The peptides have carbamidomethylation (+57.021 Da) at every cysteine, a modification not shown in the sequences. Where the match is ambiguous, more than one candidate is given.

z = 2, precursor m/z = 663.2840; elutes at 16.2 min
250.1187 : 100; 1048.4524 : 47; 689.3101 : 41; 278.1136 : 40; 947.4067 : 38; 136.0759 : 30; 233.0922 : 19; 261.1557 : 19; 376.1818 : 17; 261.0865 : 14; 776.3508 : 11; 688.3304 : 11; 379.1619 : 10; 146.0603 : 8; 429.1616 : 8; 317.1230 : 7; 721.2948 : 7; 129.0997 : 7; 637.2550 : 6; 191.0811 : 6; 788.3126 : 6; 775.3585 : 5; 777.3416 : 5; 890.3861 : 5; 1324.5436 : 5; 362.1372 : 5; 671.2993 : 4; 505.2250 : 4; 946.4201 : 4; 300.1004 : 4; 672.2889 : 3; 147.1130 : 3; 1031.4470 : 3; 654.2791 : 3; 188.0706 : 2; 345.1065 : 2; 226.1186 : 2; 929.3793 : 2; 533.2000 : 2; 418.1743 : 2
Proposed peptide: NYTGNSPSEN(deam)NK (0.80); NYTGNSPSENN(deam)K (0.20)
The site of the modification is ambiguous.
Interpreted peaks (best match): 136.0759 -> Y immonium, 147.1130 -> y1+, 250.1187 -> a2+, 261.0865 -> b2-NH3+, 261.1557 -> y2+, 278.1136 -> b2+, 362.1372 -> b3-NH3+, 376.1818 -> y3+, 379.1619 -> b3+, 418.1743 -> b4-H2O+, 429.1616 -> int PSEN(deam), 505.2250 -> y4+, 533.2000 -> b5-NH3+, 637.2550 -> b6+, 654.2791 -> prec-H2O++, 671.2993 -> y6-H2O+, 672.2889 -> y6-NH3+, 689.3101 -> y6+, 890.3861 -> y8+, 947.4067 -> y9+, 1048.4524 -> y10+

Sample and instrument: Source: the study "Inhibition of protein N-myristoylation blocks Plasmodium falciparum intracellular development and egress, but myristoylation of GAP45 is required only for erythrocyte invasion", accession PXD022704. The sample is from Plasmodium falciparum 3D7. Proteolytic enzyme: trypsin. Run on Q Exactive.